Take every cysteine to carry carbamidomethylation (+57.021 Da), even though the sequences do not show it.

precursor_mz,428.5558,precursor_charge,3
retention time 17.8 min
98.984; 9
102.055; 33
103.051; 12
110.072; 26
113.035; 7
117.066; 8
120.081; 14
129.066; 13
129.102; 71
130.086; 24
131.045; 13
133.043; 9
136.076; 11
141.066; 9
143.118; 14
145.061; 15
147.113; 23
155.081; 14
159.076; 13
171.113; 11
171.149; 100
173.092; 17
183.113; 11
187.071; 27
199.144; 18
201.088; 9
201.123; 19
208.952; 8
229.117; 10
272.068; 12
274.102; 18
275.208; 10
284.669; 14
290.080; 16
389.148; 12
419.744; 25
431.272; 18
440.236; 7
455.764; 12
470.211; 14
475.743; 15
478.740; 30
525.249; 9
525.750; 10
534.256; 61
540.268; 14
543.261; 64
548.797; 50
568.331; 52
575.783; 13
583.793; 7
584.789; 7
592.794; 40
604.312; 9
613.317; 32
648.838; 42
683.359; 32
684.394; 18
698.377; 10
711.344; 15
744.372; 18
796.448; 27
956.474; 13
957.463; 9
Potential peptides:
  VVECLDHARGK: 99%
Molecular formula: C53H90N18O17S; Error: +0.3 ppm; Bond coverage: 8 of 10; Source protein: Dual specificity protein kinase CLK3 (CLK3, P49761); Protein positions: 170-180; Order not fixed by the main ion series: A8-G10
Identified fragments: 171.15 -> a2 | 129.10 -> y1-H2O | 543.26 -> y9²⁺ | 534.26 -> y9-H2O²⁺ | 568.33 -> y5 | 592.79 -> y10²⁺ | 102.06 -> immonium E | 683.36 -> y6 | 478.74 -> y8²⁺ | 796.45 -> y7 | 110.07 -> immonium H | 130.09 -> y1-NH3 | 147.11 -> y1 | 201.12 -> internal-VE-CO | 431.27 -> y4 | 199.14 -> b2 | 290.08 -> internal-EC | 284.67 -> y5²⁺ | 470.21 -> b4-H2O | 956.47 -> y8 | 272.07 -> internal-EC-H2O | 389.15 -> internal-VEC | 229.12 -> internal-VE | 133.04 -> immonium C(cam) | 583.79 -> y10-H2O²⁺

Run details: Sample from Homo sapiens. Experimental condition: strain: U2OS; treatment: hydroxyurea; time: 2 h; extract: His10-SUMO-2 conjugate purification (denaturing). Peptides were produced with trypsin as the protease. For these spectra the fragmentation method was HCD.